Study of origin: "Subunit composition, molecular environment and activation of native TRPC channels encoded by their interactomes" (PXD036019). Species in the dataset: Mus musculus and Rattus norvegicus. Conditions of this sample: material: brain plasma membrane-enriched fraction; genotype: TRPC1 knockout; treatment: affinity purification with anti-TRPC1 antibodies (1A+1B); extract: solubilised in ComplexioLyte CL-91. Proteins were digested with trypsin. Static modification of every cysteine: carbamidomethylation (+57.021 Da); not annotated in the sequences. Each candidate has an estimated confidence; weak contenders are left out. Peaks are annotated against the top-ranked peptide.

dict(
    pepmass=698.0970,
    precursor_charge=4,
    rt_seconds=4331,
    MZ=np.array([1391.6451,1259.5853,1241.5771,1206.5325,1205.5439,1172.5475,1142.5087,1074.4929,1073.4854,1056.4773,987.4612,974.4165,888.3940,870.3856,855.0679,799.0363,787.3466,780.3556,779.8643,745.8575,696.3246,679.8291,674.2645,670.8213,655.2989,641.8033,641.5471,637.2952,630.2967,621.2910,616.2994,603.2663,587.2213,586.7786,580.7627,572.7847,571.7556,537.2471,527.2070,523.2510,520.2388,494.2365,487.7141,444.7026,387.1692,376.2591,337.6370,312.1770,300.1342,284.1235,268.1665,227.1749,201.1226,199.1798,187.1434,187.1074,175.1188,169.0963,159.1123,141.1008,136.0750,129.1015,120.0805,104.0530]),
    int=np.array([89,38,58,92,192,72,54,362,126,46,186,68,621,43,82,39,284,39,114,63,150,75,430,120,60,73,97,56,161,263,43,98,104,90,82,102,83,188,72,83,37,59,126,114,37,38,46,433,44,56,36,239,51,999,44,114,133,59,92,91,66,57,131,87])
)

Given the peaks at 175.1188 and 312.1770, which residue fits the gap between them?
The residue matching the gap of 137.0582 is histidine (H), residue mass 137.0589.

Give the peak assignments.
* 175.1188 = y1 +R
* 312.1770 = y2 +H
* 674.2645 = y5 +SCD
* 337.6370 = y5²⁺
* 787.3466 = y6 +L
* 888.3940 = y7 +T
* 444.7026 = y7²⁺
* 987.4612 = y8 +V
* 494.2365 = y8²⁺
* 1074.4929 = y9 +S
* 1205.5439 = y10 +M
* 603.2663 = y10²⁺
* 1391.6451 = y12 +SV
* 696.3246 = y12²⁺
* 745.8575 = y13²⁺ +V
* 799.0363 = y21³⁺
* 855.0679 = y23³⁺ +PA
* 641.5471 = y23⁴⁺
* 227.1749 = b2 +LI
* 870.3856 = y7-H2O
* 1056.4773 = y9-H2O
* 199.1798 = a2
* 141.1008 = PA-CO internal
* 159.1123 = VS-CO internal
* 169.0963 = PA internal
* 187.1074 = VS internal
* 201.1226 = VT internal
* 284.1235 = PAD internal
* 527.2070 = PADNE internal
* 655.2989 = PADNEK internal
* 104.0530 = Imm-M
* 120.0805 = Imm-F
* 641.8033 = y23⁴⁺ M+1
* 1206.5325 = y10 M+1

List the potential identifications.
LIPADNEKGFDVVSVMSVTLSCDHR (confidence 0.99)